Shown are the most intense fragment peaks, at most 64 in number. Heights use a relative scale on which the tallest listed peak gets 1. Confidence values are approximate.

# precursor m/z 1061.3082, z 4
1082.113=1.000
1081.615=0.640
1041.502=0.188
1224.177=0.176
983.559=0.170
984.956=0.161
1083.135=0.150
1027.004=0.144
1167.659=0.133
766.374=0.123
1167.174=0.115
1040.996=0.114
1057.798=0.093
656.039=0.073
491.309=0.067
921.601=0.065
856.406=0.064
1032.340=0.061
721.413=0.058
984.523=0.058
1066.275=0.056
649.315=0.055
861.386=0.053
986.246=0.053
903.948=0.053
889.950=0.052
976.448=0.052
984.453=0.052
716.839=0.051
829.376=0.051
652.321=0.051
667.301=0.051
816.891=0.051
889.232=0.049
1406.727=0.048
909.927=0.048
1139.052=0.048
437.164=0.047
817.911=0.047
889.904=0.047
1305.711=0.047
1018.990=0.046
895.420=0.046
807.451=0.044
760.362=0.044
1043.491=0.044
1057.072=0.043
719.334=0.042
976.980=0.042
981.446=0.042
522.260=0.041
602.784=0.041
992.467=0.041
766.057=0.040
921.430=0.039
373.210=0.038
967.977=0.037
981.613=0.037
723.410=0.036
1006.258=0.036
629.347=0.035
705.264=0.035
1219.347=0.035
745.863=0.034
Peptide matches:
* FVPREEGPYEVEVTYDGIPVPGSPFSLEAVPPTKPSKVK: 90%
PTMs: none
Calculated mass: 4241.1936 Da
Cleavages seen: 11 of 38
Order taken from the database: F1-E5, E6-E10, D16-G17, P19-V20, P21-V30, P31-K39
Ions assigned:
- TYDG internal, 437.16
- y(9)++, 491.31
- b(10)++, 602.78
- b(5), 629.35
- b(11)++, 652.32
- y(19)+++, 656.04
- b(12)++, 716.84
- y(21)+++, 721.41
- b(13)++, 766.37
- b(14)++, 816.89
- b(8)-NH3, 895.42
- y(9), 981.61
- y(19)++, 983.56
- b(17)++, 984.45
- b(18)++, 1041.00
- b(18)++ isotope, 1041.50
- y(21)++, 1081.62
- y(21)++ isotope, 1082.11
- b(20)++, 1139.05
- y(24)++, 1224.18
- y(25)++, 1305.71

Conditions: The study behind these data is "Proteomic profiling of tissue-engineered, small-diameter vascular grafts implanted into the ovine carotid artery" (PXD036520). The analysed material came from Ovis aries. For digestion, trypsin was used. Acquisition was done on timsTOF Pro.